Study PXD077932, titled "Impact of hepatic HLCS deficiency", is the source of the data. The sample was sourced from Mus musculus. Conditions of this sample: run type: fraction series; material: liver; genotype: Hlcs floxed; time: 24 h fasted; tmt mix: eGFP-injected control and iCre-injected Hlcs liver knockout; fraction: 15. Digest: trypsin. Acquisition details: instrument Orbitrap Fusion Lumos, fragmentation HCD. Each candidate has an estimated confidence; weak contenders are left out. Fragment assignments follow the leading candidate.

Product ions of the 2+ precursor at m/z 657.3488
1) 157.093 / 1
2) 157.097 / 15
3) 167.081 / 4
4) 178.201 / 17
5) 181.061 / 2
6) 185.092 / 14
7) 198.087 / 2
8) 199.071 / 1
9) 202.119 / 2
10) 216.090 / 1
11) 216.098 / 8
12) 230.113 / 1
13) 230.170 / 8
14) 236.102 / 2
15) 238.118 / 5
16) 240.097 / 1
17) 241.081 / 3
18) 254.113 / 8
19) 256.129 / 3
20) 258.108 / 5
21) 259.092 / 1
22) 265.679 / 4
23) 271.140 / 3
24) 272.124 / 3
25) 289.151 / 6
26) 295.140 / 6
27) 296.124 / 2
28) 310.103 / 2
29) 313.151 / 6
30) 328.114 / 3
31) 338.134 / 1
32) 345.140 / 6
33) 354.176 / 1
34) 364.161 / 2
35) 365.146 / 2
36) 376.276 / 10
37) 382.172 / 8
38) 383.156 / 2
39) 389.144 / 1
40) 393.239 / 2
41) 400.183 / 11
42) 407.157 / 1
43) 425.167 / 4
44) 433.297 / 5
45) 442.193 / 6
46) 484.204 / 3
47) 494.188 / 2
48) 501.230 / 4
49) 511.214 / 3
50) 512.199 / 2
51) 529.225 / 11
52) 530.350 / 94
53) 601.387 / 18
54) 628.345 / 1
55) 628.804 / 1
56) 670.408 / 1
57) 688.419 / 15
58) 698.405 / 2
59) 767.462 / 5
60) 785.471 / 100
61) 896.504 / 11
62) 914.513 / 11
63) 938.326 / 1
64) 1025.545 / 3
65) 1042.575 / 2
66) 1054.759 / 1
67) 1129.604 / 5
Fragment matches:
a(2): 157.10
b(2)-H2O: 167.08
b(2): 185.09
int SQ-H2O: 198.09
int SQ: 216.10
int QE-CO: 230.11
cleaved tag: 230.17
int PSA-H2O: 238.12
int QE-H2O: 240.10
b(3)-H2O: 254.11
int PSA: 256.13
int QE: 258.11
b(3): 272.12
int PSQ-H2O: 295.14
int PSQ: 313.15
int SQE: 345.14
y(1): 376.28
b(4)-H2O: 382.17
b(4)-NH3: 383.16
y(6)++: 393.24
b(4): 400.18
y(2): 433.30
int PSQE: 442.19
a(5): 501.23
b(5)-H2O: 511.21
b(5)-NH3: 512.20
b(5): 529.23
y(3): 530.35
y(4): 601.39
y(5)-H2O: 670.41
y(5): 688.42
y(6)-H2O: 767.46
y(6): 785.47
y(7)-H2O: 896.50
y(7): 914.51
y(8)-NH3: 1025.55
y(8): 1042.58
y(9): 1129.60
Candidate peptides:
- SPSQEPSAPGK[TMT6plex], firm
Modified residues: a TMT 6/10/11-plex tag on K11
Formula: C53[13C]4H93N14[15N]O20
Theoretical neutral mass: 1312.6826 Da
Intensity explained: 85%
Backbone bonds with an ion: 9 of 10
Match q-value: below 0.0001
Protein match: Eukaryotic translation initiation factor 3 subunit B (Eif3b, Q8JZQ9)
Species: Mus musculus
Measured neutral mass: 1312.683 Da
Residues the ladder does not order: S1-P2